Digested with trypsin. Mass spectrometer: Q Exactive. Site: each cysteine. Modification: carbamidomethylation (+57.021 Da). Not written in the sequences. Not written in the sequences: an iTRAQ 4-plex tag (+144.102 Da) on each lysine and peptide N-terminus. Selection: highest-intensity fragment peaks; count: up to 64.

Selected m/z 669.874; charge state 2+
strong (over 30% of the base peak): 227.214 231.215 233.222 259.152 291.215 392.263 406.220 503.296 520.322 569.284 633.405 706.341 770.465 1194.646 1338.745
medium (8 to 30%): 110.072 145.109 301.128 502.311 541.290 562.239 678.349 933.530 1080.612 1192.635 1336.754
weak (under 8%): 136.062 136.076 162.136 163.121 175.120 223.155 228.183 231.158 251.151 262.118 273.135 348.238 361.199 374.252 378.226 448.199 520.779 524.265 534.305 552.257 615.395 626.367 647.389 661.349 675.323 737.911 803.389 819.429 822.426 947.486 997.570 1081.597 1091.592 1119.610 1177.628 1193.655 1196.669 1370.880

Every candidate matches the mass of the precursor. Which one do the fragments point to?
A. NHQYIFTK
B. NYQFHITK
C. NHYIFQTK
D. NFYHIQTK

NFYHIQTK, candidate D.

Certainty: 99%
Fragment assignments:
m/z 1338.745: prec
m/z 633.405: y4
m/z 392.263: y2
m/z 291.215: y1
m/z 503.296: y3-NH3
m/z 569.284: b3
m/z 520.322: y3
m/z 770.465: y5
m/z 706.341: b4
m/z 259.152: b1
m/z 406.220: b2
m/z 541.290: a3
m/z 678.349: a4
m/z 145.109: cleaved tag
m/z 110.072: imm. H
m/z 933.530: y6
m/z 502.311: y3-H2O
m/z 301.128: int(YH)
m/z 378.226: a2
m/z 819.429: b5
m/z 947.486: b6
m/z 223.155: int(HI-CO)
m/z 448.199: int(FYH)
m/z 231.158: a1
m/z 251.151: int(HI)
m/z 615.395: y4-H2O
m/z 374.252: y2-H2O
m/z 136.076: imm. Y
m/z 273.135: int(YH-CO)
m/z 552.257: b3-NH3